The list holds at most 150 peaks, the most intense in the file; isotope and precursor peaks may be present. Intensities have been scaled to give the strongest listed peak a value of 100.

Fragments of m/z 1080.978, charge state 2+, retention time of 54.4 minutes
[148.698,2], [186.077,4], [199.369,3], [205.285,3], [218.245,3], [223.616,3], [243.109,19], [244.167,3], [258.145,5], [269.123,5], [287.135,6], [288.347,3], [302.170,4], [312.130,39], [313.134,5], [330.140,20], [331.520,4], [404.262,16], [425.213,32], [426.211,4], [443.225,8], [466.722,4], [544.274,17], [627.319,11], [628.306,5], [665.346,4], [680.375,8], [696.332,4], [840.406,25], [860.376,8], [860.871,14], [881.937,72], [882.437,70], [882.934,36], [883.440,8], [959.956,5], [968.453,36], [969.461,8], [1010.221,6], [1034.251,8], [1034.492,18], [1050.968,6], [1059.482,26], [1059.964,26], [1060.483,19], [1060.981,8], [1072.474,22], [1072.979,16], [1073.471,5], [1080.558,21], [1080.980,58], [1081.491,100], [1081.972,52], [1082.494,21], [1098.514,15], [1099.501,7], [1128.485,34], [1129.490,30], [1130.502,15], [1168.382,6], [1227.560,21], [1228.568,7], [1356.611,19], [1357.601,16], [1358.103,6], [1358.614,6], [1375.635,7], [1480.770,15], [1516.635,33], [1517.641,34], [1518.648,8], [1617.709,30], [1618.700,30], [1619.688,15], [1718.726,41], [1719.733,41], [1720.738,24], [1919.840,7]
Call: [Carbamyl]-AQSLTTC[Carbamidomethyl]EVC[Carbamidomethyl]GAC[Carbamidomethyl]FETRK
Match confidence: 99%
Formula: C86H141N27O32S3
Monoisotopic mass: 2159.9398 Da
Matched intensity: 58%
Backbone bonds with an ion: 12 of 17
Species: Homo sapiens
Assigned peaks:
404.262  y3+ +TRK
680.375  y5+ +FE
840.406  y6+ +C[Carbamidomethyl]
968.453  y8+ +GA
1128.485  y9+ +C[Carbamidomethyl]
1227.560  y10+ +V
1356.611  y11+ +E
1516.635  y12+ +C[Carbamidomethyl]
1617.709  y13+ +T
1718.726  y14+ +T
243.109  b2+ +[Carbamyl]-AQ
330.140  b3+ +S
443.225  b4+ +L
544.274  b5+ +T
312.130  b3-H2O+
425.213  b4-H2O+
627.319  b6-H2O+
1072.474  parent-NH3++
1080.980  parent++
302.170  int. SLT
313.134  b3-H2O+ M+1
969.461  y8+ M+1
1072.979  parent-NH3++ M+1
1081.491  parent++ M+1
1129.490  y9+ M+1
1130.502  y9+ M+2
1228.568  y10+ M+1
1517.641  y12+ M+1
1518.648  y12+ M+2
1618.700  y13+ M+1
1719.733  y14+ M+1
1720.738  y14+ M+2

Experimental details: The sample derives from Homo sapiens. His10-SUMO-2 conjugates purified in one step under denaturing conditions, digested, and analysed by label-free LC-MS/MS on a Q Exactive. Sample conditions: strain: U2OS; treatment: untreated; time: 0 h; extract: His10-SUMO-2 conjugate purification (denaturing). Dissociation method: HCD.